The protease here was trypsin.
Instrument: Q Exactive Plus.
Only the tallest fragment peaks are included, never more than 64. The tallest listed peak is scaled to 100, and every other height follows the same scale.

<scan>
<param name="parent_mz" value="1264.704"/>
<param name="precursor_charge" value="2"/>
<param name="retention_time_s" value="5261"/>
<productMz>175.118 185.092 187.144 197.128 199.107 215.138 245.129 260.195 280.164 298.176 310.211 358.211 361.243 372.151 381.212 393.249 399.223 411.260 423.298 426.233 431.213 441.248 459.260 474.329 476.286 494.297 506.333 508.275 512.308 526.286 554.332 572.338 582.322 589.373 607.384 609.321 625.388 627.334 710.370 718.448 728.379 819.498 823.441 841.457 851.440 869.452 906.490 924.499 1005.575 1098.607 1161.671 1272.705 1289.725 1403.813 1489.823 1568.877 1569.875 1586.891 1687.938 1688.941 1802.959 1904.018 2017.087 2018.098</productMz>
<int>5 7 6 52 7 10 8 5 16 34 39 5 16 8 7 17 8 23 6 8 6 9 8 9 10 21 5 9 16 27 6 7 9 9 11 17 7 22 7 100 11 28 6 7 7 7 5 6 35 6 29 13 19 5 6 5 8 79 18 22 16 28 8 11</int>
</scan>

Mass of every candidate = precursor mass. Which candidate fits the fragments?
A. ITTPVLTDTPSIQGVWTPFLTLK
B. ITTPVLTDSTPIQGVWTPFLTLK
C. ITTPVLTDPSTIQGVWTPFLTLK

The answer is A. b and y ion matches: 18 for A, 16 for B and 16 for C.

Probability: 0.99
Identified fragments: y6 at 718.45, y14 at 1586.89, b2-H2O at 197.13, int PVL at 310.21, y8 at 1005.58, b3-H2O at 298.18, y10 at 1161.67, y7 at 819.50, y17 at 1904.02, int PVLTD at 526.29, int TPVL at 411.26, y15+i at 1688.94, int PVLTDT at 627.33, b5-H2O at 494.30, y11 at 1289.73, y15 at 1687.94, y16 at 1802.96, b5 at 512.31, y3 at 361.24, y11-NH3 at 1272.71, b6-H2O at 607.38, y18+i at 2018.10, b2 at 215.14, int PSIQGV at 582.32, y4 at 474.33, int TPFL at 459.26, y14-NH3 at 1569.88, int PSIQ at 426.23, y18 at 2017.09, int TTPV at 399.22, int PF at 245.13, b8 at 841.46, b6 at 625.39, int TP at 199.11, int PS at 185.09, b9-H2O at 924.50, y13 at 1489.82, y20-NH3^2 at 1098.61, int LTDT at 431.21, b8-H2O at 823.44, a2 at 187.14, y14-H2O at 1568.88, int PFL at 358.21, y2 at 260.20